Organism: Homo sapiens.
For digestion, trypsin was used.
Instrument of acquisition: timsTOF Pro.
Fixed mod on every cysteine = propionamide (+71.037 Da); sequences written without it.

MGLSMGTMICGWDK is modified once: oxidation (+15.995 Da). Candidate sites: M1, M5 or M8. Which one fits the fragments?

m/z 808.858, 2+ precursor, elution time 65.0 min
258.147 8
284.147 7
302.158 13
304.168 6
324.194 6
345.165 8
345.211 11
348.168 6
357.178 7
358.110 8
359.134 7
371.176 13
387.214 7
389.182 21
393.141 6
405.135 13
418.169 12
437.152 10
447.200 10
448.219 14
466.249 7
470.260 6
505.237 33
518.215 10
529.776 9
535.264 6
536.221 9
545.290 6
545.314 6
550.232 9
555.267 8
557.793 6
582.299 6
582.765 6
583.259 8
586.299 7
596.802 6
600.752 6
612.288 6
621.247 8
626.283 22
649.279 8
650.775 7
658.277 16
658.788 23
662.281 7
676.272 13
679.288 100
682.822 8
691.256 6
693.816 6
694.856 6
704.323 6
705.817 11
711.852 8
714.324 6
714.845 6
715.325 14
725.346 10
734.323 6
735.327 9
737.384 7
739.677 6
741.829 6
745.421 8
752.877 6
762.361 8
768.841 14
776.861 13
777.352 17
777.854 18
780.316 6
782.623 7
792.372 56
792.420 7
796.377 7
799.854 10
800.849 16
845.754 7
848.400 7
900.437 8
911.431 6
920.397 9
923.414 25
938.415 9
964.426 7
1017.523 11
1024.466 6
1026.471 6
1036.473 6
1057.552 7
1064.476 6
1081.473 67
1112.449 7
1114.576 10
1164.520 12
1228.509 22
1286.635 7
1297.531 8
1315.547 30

Checked against b5 at 536.221, y7 at 923.414 and y9 at 1081.473: M5 fits, no fit for M8. There is a fit between b4 at 389.182, y10 at 1228.509 and y11 at 1315.547 and M5, and none between b4 at 389.182, y10 at 1228.509 and y11 at 1315.547 and M1. M5 carries the modification: MGLSM[Oxidation]GTMICGWDK.

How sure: 0.99
Annotated peaks: [(258.147, "internal-GLS"), (284.147, "b3-18"), (302.158, "b3"), (359.134, "internal-GWD"), (371.176, "b4-18"), (389.182, "b4"), (393.141, "internal-SM[Oxidation]GT"), (437.152, "internal-M[Oxidation]GTM"), (448.219, "y3"), (505.237, "y4"), (518.215, "b5-18"), (536.221, "b5"), (649.279, "y11-18^2+"), (658.277, "y11^2+"), (676.272, "b7-18"), (679.288, "y5"), (705.817, "y12-18^2+"), (734.323, "y13-18^2+"), (792.372, "y6"), (799.854, "precursor-18^2+"), (920.397, "b9-18"), (923.414, "y7"), (938.415, "b9"), (1024.466, "y8"), (1081.473, "y9"), (1112.449, "b10"), (1164.520, "y10-64"), (1228.509, "y10"), (1297.531, "y11-18"), (1315.547, "y11")]